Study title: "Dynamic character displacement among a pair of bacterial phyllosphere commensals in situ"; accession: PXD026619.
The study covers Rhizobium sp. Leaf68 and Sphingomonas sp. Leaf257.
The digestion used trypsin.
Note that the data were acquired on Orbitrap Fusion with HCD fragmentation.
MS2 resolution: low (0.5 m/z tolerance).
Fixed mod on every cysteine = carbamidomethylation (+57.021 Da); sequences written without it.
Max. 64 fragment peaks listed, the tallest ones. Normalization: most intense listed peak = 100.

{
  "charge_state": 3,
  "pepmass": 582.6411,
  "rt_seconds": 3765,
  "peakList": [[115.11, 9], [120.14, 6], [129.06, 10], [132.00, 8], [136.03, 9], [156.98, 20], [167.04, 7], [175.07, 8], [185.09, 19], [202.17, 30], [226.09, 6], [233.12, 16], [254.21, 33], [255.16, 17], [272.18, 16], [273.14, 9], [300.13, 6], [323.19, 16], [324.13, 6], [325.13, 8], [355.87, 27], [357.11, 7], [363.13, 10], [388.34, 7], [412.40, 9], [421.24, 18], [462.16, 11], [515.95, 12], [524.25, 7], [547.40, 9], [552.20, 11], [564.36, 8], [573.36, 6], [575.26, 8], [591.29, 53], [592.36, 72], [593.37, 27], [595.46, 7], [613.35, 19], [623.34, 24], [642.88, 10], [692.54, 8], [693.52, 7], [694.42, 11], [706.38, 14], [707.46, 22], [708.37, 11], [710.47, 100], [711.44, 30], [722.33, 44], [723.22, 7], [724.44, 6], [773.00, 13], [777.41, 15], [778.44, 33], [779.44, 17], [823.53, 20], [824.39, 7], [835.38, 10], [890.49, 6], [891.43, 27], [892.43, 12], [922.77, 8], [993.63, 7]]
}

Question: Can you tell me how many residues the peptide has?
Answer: 15 amino acid residues.

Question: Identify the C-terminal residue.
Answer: The residue is lysine (K).

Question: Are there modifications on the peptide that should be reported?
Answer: Negative.

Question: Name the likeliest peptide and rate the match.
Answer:
#1 SNPYCMAVIPPKLQK 0.99

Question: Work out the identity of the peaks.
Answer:
  129.06 y1-H2O
  136.03 imm Y
  185.09 b2-NH3
  202.17 b2
  355.87 y6++
  388.34 y3
  412.40 y7++
  515.95 y13+++
  595.46 y5-H2O
  613.35 y5
  642.88 y11++
  692.54 y6-H2O
  710.47 y6
  711.44 y6 isotope
  773.00 y13++
  823.53 y7
  922.77 y8
  993.63 y9

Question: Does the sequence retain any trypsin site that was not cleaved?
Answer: n = 1; after K12.

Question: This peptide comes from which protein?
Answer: Peptide methionine sulfoxide reductase MsrA (msrA, A0ABU5LT10, Sphingomonas sanguinis), residues 151 to 165.